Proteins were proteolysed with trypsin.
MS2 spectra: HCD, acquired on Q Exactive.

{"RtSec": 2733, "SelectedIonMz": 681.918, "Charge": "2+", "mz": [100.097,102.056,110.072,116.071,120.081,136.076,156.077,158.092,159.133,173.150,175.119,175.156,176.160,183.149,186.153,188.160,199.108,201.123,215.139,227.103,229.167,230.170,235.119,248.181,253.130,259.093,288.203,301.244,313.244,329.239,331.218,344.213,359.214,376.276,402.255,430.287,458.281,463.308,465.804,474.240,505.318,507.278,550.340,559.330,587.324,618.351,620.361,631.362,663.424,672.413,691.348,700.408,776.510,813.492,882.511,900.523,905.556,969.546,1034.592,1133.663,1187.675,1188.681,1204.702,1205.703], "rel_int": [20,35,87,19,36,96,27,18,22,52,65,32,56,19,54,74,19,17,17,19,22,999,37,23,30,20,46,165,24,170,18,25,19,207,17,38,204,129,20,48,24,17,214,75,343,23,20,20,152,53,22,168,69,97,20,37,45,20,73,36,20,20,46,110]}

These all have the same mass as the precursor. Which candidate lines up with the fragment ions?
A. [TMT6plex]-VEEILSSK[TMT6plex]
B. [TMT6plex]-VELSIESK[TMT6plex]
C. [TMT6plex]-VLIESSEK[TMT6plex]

[TMT6plex]-VEEILSSK[TMT6plex], choice A.

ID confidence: very strong, 99%
Peak labels:
- y(1) +K[TMT6plex], 376.28
- y(2) +S, 463.31
- y(3) +S, 550.34
- y(4) +L, 663.42
- y(5) +I, 776.51
- y(6) +E, 905.56
- y(7) +E, 1034.59
- b(1) +[TMT6plex]-V, 329.24
- b(2) +E, 458.28
- b(3) +E, 587.32
- b(4) +I, 700.41
- b(5) +L, 813.49
- b(6) +S, 900.52
- b(6)-H2O, 882.51
- b(7)-H2O, 969.55
- a(1), 301.24
- a(2), 430.29
- a(3), 559.33
- a(4), 672.41
- int LS, 201.12
- int EE, 259.09
- imm(E), 102.06
- whole tag, 230.17